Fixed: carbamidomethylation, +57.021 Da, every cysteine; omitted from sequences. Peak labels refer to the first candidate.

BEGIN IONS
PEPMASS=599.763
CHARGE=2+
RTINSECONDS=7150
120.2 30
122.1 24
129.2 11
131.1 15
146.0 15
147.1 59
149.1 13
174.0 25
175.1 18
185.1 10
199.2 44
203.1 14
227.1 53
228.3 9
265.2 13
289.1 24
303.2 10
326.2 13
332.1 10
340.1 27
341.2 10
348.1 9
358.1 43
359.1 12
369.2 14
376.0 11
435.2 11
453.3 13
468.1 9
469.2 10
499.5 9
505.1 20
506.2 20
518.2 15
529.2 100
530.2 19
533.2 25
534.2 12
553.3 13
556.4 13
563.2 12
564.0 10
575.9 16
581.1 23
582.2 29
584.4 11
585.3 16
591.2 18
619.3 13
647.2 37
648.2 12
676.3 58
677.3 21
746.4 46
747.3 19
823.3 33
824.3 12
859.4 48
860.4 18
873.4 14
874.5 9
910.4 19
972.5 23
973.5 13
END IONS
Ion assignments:
m/z 146.0: a1+
m/z 174.0: b1+
m/z 265.2: y5++
m/z 289.1: b2+
m/z 303.2: y3+
m/z 348.1: a3+
m/z 358.1: b3-H2O+
m/z 359.1: b3-H2O+ isotope
m/z 376.0: b3+
m/z 505.1: b4-H2O+
m/z 529.2: y5+
m/z 530.2: y5+ isotope
m/z 676.3: y6+
m/z 677.3: y6+ isotope
m/z 823.3: y7+
m/z 824.3: y7+ isotope
m/z 910.4: y8+
Potential peptides:
1. [+42.0106]-MDSFFPEGAR, 0.99
PTMs: acetylation on the N-terminus
Theoretical neutral mass: 1197.5125 Da
Share of listed intensity explained: 33%
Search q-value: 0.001
Measured neutral mass: 1197.511 Da
Order not fixed by the main ion series: P6-E7, G8-R10

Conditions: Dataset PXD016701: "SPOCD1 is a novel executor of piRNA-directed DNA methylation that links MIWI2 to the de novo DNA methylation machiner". Organism(s): Mus musculus. The study asks how the piRNA-guided protein MIWI2 directs de novo DNA methylation of young transposable elements in male foetal germ cells. Anti-HA affinity purifications from foetal testes of mice carrying HA-tagged SPOCD1 were compared with the same purification from wild-type testes to find SPOCD1-associated proteins, with lysates treated with benzonase. The sample: material: foetal testis; time: embryonic day 16.5; genotype: Spocd1 HA-tagged (Spocd1HA/+); treatment: benzonase; extract: anti-HA immunoprecipitation. The peptides come from proteins digested with trypsin. Spectra were recorded on Orbitrap Fusion Lumos using HCD fragmentation. The fragment scans are low resolution (about ±0.5 m/z).